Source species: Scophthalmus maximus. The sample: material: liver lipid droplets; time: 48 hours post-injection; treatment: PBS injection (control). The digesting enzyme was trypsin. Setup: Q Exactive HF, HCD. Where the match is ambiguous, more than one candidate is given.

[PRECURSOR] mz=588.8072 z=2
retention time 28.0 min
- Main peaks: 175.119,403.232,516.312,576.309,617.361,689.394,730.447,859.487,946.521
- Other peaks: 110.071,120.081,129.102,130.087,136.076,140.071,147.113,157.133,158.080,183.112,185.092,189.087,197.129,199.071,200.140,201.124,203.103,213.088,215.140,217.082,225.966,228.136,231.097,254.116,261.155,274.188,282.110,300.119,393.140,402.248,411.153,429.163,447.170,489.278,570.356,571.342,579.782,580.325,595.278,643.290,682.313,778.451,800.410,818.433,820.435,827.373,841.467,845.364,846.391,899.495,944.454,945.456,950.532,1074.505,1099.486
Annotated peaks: y1 +R = 175.119, y2 +V = 274.188, y3 +E = 403.232, y4 +I = 516.312, y5 +T = 617.361, y6 +L = 730.447, y7 +E = 859.487, y8 +S = 946.521, b2 +ET = 231.097, b4 +SE = 447.170, y7-H2O = 841.467, b2-H2O = 213.088, b3-H2O = 300.119, b4-H2O = 429.163, b6-H2O = 643.290, a2 = 203.103, int TS = 189.087, int LT-H2O = 197.129, int SE-H2O = 199.071, int LT = 215.140, int SE = 217.082
Ranking: {"ETSELTIEVR": "99%"}
Calculated monoisotopic mass: 1175.6034 Da
Explained intensity: 50%
Bonds covered: 8 of 9